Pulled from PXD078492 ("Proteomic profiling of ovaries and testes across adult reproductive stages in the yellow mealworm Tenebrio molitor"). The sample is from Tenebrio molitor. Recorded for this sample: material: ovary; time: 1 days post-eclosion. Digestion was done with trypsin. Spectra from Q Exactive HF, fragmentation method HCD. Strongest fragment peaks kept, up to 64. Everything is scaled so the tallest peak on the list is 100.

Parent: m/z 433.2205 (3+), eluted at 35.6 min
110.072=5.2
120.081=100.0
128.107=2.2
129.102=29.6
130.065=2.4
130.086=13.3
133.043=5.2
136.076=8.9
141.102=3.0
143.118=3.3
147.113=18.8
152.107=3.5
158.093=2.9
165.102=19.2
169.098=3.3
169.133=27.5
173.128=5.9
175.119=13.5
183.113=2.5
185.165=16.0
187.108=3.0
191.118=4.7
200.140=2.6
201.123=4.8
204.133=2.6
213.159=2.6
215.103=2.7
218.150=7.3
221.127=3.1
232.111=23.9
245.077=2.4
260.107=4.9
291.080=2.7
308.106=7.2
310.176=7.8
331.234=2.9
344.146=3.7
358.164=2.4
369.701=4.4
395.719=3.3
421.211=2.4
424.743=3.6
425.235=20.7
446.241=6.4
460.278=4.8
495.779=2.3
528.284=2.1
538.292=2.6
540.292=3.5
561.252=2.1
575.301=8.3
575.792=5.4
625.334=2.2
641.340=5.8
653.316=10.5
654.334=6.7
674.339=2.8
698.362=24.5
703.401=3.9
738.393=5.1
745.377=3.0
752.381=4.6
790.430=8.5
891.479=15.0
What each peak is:
147.11,y1 +K
218.15,y2 +A
331.23,y3 +L
460.28,y4 +E
575.30,y5 +D
703.40,y6 +K
790.43,y7 +S
395.72,y7²⁺
891.48,y8 +T
446.24,y8²⁺
495.78,y9²⁺ +V
575.79,y10²⁺ +C[+57.0215]
308.11,b2 +FC[+57.0215]
129.10,y1-H2O
130.09,y1-NH3
200.14,y2-H2O
201.12,y2-NH3
358.16,int DEL
120.08,F immonium
133.04,C(cam) immonium
Likeliest peptide: FC[+57.0215]VTSKDELAK (0.99)
PTMs: carbamidomethylation on C2
Formula: C56H92N14O19S
Mass error: +1.0 ppm
Matched intensity: 47%
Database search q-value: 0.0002
Organism: Tenebrio molitor
Measured neutral mass: 1296.640 Da